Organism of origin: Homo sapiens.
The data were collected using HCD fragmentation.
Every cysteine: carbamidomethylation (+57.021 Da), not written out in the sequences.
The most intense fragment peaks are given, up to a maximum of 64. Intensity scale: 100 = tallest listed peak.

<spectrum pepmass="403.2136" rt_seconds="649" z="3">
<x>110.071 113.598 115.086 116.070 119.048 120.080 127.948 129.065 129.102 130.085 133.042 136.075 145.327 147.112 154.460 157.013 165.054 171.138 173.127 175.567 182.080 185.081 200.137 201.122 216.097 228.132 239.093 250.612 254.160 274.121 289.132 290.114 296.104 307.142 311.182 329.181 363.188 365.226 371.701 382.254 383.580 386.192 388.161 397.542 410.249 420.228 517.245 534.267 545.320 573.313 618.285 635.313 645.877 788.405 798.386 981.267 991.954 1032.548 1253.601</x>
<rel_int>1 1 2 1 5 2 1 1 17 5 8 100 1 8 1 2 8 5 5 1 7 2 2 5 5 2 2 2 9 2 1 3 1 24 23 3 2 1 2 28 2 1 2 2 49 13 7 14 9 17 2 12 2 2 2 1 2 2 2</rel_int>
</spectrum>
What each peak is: 129.102 (y1-H2O); 130.085 (y1-NH3); 133.042 (immonium C(cam)); 136.075 (immonium Y); 147.112 (y1); 200.137 (internal NL-CO); 216.097 (internal TN); 228.132 (internal NL); 254.160 (b2); 274.121 (internal LC); 289.132 (y2-H2O); 290.114 (y2-NH3); 307.142 (y2); 311.182 (b3); 329.181 (internal TNL); 382.254 (a4); 386.192 (b7-NH3++); 388.161 (internal NLC); 397.542 (parent-NH3+++); 410.249 (b4); 420.228 (y3); 517.245 (y4-NH3); 534.267 (y4); 545.320 (a5); 573.313 (b5); 618.285 (y5-NH3); 635.313 (y5); 788.405 (b7); 798.386 (y6)
Sequence: RPGVYTNLCK - confident, 99%
Modified residues: only the fixed ones; Elemental formula: C52H86N16O15S; Theoretical neutral mass: 1206.6179 Da; Mass error: +0.9 ppm; Bond coverage: 8 of 9; Protein match: Kallikrein-5 (KLK5, Q9Y337); Residues: 271-280; Species: Homo sapiens; Measured neutral mass: 1206.619 Da; Order not fixed by the main ion series: R1-P2